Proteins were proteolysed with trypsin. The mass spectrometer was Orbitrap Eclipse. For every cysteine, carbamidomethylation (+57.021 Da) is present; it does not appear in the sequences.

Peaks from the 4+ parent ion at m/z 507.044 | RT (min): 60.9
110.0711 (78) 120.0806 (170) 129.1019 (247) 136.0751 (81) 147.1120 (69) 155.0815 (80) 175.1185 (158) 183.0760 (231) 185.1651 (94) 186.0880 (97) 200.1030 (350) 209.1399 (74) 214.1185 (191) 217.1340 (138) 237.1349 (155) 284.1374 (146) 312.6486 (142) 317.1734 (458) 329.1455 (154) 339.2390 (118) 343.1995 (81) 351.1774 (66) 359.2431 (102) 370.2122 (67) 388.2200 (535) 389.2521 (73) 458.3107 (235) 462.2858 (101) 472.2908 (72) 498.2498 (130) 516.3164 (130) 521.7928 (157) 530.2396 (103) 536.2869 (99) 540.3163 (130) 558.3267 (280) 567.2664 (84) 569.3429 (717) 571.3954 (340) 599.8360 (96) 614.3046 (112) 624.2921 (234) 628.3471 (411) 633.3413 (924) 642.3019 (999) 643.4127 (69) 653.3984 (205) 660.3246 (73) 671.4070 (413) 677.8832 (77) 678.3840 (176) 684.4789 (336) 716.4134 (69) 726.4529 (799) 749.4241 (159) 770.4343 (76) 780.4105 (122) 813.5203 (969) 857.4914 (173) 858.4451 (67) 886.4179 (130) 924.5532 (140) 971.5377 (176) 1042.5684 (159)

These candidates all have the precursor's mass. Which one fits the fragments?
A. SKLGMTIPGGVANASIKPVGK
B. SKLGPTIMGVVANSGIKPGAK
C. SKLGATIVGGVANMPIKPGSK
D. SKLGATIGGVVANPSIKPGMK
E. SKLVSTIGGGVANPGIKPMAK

Answer: C
Counting the matched b and y ions gives 1 for A, 2 for B, 13 for C, 8 for D and 1 for E.

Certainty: 99%
Explained peaks:
mz,ion
147.1120,y1 +K
388.2200,y4 +PGS
516.3164,y5 +K
726.4529,y7 +PI
857.4914,y8 +M
971.5377,y9 +N
1042.5684,y10 +A
521.7928,y10++
599.8360,y12++ +GV
628.3471,y13++ +G
677.8832,y14++ +V
558.3267,b6
671.4070,b7 +I
129.1019,y1-H2O
370.2122,y4-H2O
540.3163,b6-H2O
653.3984,b7-H2O
643.4127,a7
214.1185,VGG internal
339.2390,PIK internal
343.1995,LGAT internal
Further peaks fit a co-eluting peptide: HVGGFSGPFPM(+15.99)TLR [z=3] - y1 175.1185, b2 237.1349, b4 351.1774, y3 389.2521, b5 498.2498, y4 536.2869, y5 633.3413, b7 642.3019, y6 780.4105, b9 886.4179